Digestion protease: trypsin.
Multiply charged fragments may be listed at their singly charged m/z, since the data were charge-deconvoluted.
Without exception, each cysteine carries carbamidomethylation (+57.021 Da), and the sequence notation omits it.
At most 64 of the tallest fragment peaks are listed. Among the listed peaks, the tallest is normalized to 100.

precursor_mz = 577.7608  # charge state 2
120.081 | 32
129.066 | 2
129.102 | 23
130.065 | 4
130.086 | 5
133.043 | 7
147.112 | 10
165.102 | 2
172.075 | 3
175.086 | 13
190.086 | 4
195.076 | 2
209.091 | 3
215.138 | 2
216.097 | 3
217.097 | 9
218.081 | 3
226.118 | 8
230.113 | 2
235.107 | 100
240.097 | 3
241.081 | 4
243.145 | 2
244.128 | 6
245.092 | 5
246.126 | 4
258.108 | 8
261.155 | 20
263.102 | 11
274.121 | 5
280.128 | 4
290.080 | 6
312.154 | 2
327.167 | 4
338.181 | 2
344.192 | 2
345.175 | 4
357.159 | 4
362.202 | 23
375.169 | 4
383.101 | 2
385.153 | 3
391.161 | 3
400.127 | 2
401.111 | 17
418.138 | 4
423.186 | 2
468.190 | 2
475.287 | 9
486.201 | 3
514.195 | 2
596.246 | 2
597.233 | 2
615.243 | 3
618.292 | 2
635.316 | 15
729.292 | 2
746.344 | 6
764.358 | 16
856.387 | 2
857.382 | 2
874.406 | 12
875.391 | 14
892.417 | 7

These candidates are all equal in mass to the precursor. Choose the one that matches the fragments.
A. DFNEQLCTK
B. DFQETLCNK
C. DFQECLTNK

C fits best.

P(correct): 99%
Peak annotations: 120.081 = imm F | 129.102 = y1-H2O | 130.086 = y1-NH3 | 133.043 = imm C(cam) | 147.112 = y1 | 215.138 = LT internal | 216.097 = TN internal | 230.113 = QE-CO internal | 235.107 = a2 | 240.097 = QE-H2O internal | 243.145 = y2-H2O | 244.128 = y2-NH3 | 245.092 = b2-H2O | 246.126 = CL-CO internal | 258.108 = QE internal | 261.155 = y2 | 263.102 = b2 | 274.121 = CL internal | 290.080 = EC internal | 344.192 = y3-H2O | 345.175 = y3-NH3 | 357.159 = CLT-H2O internal | 362.202 = y3 | 375.169 = CLT internal | 391.161 = b3 | 400.127 = QEC-H2O internal | 418.138 = QEC internal | 475.287 = y4 | 618.292 = y5-NH3 | 635.316 = y5 | 746.344 = y6-H2O | 764.358 = y6 | 874.406 = y7-H2O | 875.391 = y7-NH3 | 892.417 = y7